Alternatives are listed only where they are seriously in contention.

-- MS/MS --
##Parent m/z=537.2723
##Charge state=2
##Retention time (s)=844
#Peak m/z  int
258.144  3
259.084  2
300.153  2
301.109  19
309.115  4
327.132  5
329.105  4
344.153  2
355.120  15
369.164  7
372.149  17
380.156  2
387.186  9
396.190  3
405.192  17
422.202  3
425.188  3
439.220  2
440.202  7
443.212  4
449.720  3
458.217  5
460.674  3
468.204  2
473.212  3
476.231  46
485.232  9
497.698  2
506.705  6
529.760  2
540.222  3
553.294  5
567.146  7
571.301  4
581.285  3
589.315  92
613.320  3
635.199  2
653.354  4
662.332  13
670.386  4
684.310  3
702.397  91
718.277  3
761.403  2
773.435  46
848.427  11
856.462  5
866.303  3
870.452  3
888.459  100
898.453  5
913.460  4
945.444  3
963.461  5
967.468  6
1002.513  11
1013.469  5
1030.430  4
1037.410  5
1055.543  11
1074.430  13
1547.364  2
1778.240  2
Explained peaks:
- 258.14: y2-H2O
- 300.15: int DAI
- 301.11: b3
- 344.15: a4
- 355.12: b4-NH3
- 372.15: b4
- 387.19: y3-H2O
- 405.19: y3
- 443.21: int LAEE
- 458.22: y4-H2O
- 468.20: b5-NH3
- 476.23: y4
- 485.23: b5
- 571.30: y5-H2O
- 581.29: b6-NH3
- 589.32: y5
- 702.40: y6
- 773.44: y7
- 870.45: y8-H2O
- 888.46: y8
Best hit: ANDAILAEEK
Estimated confidence: 0.99
Formula: C45H76N12O18
Error: -9.3 ppm
Intensity explained: 71%
Bond coverage: 6 of 9
From protein: adenosine kinase (PDIGIT_LOCUS9495, A0A9W4XSX1)
Location: 105-114
Protein's organism: Periconia digitata
Precursor neutral mass: 1072.530 Da
Order not fixed by the main ion series: A1-N2, E8-K10

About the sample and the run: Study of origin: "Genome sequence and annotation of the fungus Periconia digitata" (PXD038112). Derived from Periconia digitata. Sample conditions: strain: Y3 (CNCM I-4278); material: mycelium. The proteins had been digested by trypsin. MS/MS acquired on timsTOF Pro.